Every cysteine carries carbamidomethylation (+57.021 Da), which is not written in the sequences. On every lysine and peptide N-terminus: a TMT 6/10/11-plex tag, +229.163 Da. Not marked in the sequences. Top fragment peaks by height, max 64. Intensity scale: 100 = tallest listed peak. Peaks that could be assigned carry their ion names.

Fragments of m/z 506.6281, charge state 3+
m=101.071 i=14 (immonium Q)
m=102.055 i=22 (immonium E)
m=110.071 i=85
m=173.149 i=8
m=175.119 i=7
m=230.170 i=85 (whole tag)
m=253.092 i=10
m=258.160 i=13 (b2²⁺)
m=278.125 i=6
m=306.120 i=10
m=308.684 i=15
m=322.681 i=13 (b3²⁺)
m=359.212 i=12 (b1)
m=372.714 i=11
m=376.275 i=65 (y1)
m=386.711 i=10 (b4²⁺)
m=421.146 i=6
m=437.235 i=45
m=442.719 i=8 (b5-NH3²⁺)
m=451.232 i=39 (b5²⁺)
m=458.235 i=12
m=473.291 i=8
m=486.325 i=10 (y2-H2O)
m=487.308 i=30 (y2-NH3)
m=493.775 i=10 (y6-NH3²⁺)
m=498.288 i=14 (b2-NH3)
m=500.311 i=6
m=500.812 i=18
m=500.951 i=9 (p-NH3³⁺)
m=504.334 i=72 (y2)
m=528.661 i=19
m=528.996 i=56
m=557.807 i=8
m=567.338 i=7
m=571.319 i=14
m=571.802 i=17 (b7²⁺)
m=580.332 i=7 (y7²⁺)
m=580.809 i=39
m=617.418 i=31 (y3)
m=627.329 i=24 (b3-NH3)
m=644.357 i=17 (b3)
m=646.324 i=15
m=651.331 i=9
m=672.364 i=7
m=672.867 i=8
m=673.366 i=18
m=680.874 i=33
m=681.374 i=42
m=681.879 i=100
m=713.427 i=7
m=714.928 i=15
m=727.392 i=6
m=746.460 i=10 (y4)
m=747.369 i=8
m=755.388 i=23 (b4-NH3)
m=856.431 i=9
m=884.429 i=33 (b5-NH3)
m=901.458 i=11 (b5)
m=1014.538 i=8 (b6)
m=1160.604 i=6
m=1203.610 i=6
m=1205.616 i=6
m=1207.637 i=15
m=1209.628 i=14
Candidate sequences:
- EREQELQK, 99%
Chemical formula: C59[13C]8H114N16[15N]2O21 | Error: +0.6 ppm | Intensity explained: 46% | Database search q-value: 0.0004 | Order taken from the database: none

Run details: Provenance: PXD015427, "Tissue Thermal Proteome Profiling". Organism(s): Rattus norvegicus. Thermal proteome profiling is applied to tissues from animals dosed with the histone deacetylase inhibitor panobinostat, and to whole blood, to map proteome-wide thermal stability and organ-specific target and off-target engagement. Samples heated across a temperature range are multiplexed with TMT10 labels, so each run holds several temperature points. Digestion: trypsin. Instrument: Q Exactive; fragmentation: HCD.